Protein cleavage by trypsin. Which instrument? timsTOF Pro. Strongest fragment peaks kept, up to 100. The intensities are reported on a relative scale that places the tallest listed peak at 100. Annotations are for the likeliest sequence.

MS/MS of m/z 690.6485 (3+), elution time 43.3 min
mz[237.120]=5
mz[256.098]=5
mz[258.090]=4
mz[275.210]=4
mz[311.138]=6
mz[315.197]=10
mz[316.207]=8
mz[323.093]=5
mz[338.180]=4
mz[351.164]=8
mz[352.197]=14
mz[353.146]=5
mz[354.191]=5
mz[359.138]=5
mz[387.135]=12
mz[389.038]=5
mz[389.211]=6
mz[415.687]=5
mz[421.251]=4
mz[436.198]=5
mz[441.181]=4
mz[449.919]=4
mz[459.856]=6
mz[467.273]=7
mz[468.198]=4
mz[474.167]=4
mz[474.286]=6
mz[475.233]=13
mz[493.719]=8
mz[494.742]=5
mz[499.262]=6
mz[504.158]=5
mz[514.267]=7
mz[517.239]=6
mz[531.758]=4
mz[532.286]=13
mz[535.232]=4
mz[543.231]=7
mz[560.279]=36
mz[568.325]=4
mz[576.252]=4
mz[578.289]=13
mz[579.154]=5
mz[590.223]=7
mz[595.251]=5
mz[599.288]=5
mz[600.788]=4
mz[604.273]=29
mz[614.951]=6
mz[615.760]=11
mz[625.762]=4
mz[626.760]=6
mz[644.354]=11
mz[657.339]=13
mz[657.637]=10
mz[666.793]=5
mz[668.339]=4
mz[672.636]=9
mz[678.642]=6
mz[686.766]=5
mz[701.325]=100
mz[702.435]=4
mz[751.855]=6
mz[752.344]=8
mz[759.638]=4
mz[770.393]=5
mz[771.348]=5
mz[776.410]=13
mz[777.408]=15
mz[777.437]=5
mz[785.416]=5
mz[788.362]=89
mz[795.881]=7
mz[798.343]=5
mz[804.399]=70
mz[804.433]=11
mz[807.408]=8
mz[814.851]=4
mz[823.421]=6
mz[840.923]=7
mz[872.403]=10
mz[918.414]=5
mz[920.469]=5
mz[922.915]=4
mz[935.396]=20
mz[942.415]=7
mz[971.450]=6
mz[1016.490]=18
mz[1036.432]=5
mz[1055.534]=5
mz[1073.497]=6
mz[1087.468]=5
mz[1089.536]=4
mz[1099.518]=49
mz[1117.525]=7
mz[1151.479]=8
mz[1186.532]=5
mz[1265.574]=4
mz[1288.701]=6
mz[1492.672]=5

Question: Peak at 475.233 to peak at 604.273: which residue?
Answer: The spacing comes out at 129.040. That corresponds to glutamate (E), residue mass 129.043.

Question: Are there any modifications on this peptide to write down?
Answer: Yes, this peptide carries oxidation on M11 and carbamidomethylation on C15.

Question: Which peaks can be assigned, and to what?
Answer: 258.090 -> internal C(+57.02)P; 315.197 -> y3; 338.180 -> b6^2; 351.164 -> y6^2; 352.197 -> internal TIH; 436.198 -> y8-CH4SO^2; 468.198 -> y8^2; 474.167 -> internal SPEC(+57.02); 475.233 -> y4; 560.279 -> b5-H2O; 578.289 -> b5; 604.273 -> y5; 615.760 -> y11-H2O^2; 657.339 -> b6-H2O; 701.325 -> y6; 771.348 -> y7-NH3; 788.362 -> y7; 798.343 -> b14^2; 804.399 -> b7-H2O; 935.396 -> y8; 1016.490 -> b9-H2O; 1036.432 -> y9; 1087.468 -> y10-CH4SO; 1117.525 -> b10-H2O; 1151.479 -> y10; 1492.672 -> y13

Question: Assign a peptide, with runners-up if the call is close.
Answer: EPTIHPFPDTM(+15.99)SPEC(+57.02)PAK (99%)

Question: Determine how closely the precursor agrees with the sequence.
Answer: Computed m/z 690.6484, giving +0.1 ppm error.

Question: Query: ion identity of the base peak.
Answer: The signal at m/z 701.325 corresponds to y6, namely the last 6 residues (PECPAK), charge 1+.